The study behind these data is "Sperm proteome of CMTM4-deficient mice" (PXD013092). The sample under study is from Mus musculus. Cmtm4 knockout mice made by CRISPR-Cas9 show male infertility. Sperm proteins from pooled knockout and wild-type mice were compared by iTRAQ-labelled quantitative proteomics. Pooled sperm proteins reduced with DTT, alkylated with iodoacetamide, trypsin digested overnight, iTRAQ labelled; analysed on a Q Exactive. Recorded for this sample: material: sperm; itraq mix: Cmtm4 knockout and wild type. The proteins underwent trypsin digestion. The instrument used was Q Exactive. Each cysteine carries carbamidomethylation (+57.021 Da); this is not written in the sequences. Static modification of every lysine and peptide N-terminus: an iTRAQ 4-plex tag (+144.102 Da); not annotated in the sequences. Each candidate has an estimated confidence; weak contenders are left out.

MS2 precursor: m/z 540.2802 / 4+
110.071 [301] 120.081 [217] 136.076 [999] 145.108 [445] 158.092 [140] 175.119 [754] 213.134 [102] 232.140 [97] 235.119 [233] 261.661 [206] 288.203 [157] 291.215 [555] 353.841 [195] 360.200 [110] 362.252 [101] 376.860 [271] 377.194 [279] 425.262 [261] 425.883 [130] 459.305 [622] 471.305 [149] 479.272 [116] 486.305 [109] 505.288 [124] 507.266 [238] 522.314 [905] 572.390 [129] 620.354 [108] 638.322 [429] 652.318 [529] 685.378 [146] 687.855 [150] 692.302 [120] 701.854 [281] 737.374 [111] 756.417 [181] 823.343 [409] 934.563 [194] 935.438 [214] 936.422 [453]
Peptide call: HEEHERPPFVAYPHLR
Confidence: 99%
Chemical formula: C96[13C]3H144N29[15N]O25
Error: -3.4 ppm
Source protein: Cytochrome c oxidase subunit 6A1, mitochondrial (Cox6a1, P43024)
Protein's organism: Mus musculus
Labelled peaks: H immonium 110.071 | F immonium 120.081 | Y immonium 136.076 | intact tag 145.108 | y1-NH3 158.092 | y1 175.119 | y3++ 213.134 | int(PH) 235.119 | y4++ 261.661 | y2 288.203 | b7+++ 353.841 | y3 425.262 | y4-NH3 505.288 | y4 522.314 | b9++ 652.318 | y5 685.378 | b10++ 701.854 | b11++ 737.374 | y6 756.417